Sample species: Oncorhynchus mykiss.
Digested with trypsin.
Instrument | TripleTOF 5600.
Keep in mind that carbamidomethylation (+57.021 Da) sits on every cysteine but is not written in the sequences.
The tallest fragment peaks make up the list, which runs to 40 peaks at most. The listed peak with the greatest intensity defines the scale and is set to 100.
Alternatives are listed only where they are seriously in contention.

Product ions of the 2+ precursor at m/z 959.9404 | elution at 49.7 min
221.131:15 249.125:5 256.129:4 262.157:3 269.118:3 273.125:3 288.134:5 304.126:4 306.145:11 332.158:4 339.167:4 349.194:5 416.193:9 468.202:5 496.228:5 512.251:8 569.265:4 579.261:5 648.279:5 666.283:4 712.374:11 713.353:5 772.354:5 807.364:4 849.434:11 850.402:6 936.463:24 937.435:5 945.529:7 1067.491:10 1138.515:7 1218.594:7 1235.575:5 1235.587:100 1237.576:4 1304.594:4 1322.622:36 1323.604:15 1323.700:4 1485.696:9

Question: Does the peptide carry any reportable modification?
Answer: None.

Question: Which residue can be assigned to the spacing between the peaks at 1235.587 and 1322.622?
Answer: Spacing 87.035 -> serine (S), residue mass 87.032.

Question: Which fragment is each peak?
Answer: 262.157 is y2 | 512.251 is y4 | 712.374 is y6 | 849.434 is y7 | 936.463 is y8 | 1067.491 is y9 | 1138.515 is y10 | 1235.587 is y11 | 1322.622 is y12 | 1485.696 is y13 | 807.364 is y15^2 | 249.125 is b2 | 306.145 is b3 | 332.158 is y3-NH3 | 1304.594 is y12-H2O | 288.134 is b3-H2O | 416.193 is b5-H2O | 579.261 is b6-H2O | 666.283 is b7-H2O | 221.131 is a2 | 256.129 is SPA internal

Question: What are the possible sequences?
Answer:
  TFGAGYSPAMSHSLYSSR - 99%

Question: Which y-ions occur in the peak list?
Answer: y2, y4, y6, y7, y8, y9, y10, y11, y12, y13 and y15.

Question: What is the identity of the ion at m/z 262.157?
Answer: m/z 262.157 is labelled y2, which refers to the last 2 residues (SR), charge 1+.

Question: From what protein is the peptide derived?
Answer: IF rod domain-containing protein (LOC110527484, A0A8L0DN32), residues 21 to 38; the same sequence is also encoded elsewhere (other genes: 4).